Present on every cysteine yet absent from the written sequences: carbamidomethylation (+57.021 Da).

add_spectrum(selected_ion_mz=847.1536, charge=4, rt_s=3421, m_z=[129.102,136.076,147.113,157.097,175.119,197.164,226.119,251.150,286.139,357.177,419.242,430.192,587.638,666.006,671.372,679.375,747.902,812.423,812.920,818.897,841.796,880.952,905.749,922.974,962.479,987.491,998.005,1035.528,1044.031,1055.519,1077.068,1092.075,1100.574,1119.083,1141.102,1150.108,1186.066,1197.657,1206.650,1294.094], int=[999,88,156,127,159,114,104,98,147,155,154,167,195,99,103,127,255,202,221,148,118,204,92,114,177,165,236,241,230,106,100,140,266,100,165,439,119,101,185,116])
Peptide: DAKDKLESEMEDAYHEHQANLLRQDLMR (90%)
Modified residues: none
Formula: C141H225N43O50S2
Calculated mass: 3384.5827 Da
Precursor error: +0.8 ppm
Intensity explained: 37%
From protein: Splicing factor, proline- and glutamine-rich (SFPQ, P23246)
Position in protein: 514-541
Order not fixed by the main ion series: D1-D4, K5-L6, E7-E11, Q18-D25, L26-M27
What each peak is: 175.12 -> y1+, 419.24 -> y3+, 679.38 -> y11++, 747.90 -> y12++, 812.42 -> y13++, 880.95 -> y14++, 587.64 -> y14+++, 962.48 -> y15++, 998.01 -> y16++, 1055.52 -> y17++, 905.75 -> y22+++, 430.19 -> b4+, 671.37 -> b6+, 357.18 -> internal QDL, 136.08 -> imm. Y, 812.92 -> y13++ isotope

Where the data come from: Sample organism: Homo sapiens. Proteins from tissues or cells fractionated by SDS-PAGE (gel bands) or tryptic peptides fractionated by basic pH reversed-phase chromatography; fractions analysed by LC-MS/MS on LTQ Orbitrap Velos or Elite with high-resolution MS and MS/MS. Conditions of this sample: clinical group: histologically normal; time: fetal; material: ovary; extract: basic reversed-phase peptide fractionation; method: basic reversed-phase fractionation, LTQ Orbitrap Elite; fraction: 07. Protease: trypsin. Fragmentation was carried out by HCD.